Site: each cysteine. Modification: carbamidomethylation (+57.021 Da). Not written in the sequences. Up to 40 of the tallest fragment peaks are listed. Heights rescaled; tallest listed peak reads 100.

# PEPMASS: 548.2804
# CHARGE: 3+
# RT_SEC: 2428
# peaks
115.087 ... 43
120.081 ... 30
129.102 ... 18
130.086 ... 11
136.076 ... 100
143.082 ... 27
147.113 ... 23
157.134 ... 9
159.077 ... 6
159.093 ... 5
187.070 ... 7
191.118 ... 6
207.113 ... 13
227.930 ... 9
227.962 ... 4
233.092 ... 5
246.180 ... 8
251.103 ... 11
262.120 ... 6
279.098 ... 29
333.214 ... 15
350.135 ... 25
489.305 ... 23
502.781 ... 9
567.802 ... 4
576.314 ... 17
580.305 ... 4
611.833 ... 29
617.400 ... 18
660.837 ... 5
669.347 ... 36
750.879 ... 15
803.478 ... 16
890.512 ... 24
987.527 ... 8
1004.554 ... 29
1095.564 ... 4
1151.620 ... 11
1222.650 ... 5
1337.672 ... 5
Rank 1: AAYDAFNSWKGVSVK
Estimated probability: 99%
Modifications: none; Mass error: +2.6 ppm; Share of listed intensity explained: 91%; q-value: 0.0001; Order not shown by the fragments: G11-V12
Fragment matches:
| m/z | ion |
|---|---|
| 115.087 | a2 |
| 120.081 | imm(F) |
| 129.102 | y1-H2O |
| 130.086 | y1-NH3 |
| 136.076 | imm(Y) |
| 143.082 | b2 |
| 147.113 | y1 |
| 159.077 | internal DA-CO |
| 159.093 | imm(W) |
| 187.070 | internal DA |
| 246.180 | y2 |
| 251.103 | internal YD-CO |
| 262.120 | internal FN |
| 279.098 | internal YD |
| 333.214 | y3 |
| 350.135 | internal AYD |
| 489.305 | y5 |
| 502.781 | y9²⁺ |
| 567.802 | y10-NH3²⁺ |
| 576.314 | y10²⁺ |
| 611.833 | y11²⁺ |
| 617.400 | y6 |
| 660.837 | y12-NH3²⁺ |
| 669.347 | y12²⁺ |
| 750.879 | y13²⁺ |
| 803.478 | y7 |
| 890.512 | y8 |
| 987.527 | y9-NH3 |
| 1004.554 | y9 |
| 1151.620 | y10 |
| 1222.650 | y11 |

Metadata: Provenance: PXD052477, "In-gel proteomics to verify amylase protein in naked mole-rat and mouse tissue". Species in the dataset: Mus musculus and Heterocephalus glaber. Sample details: extract: in-gel tryptic digest. Digestion was done with trypsin. Acquisition: HCD on Orbitrap Exploris 480.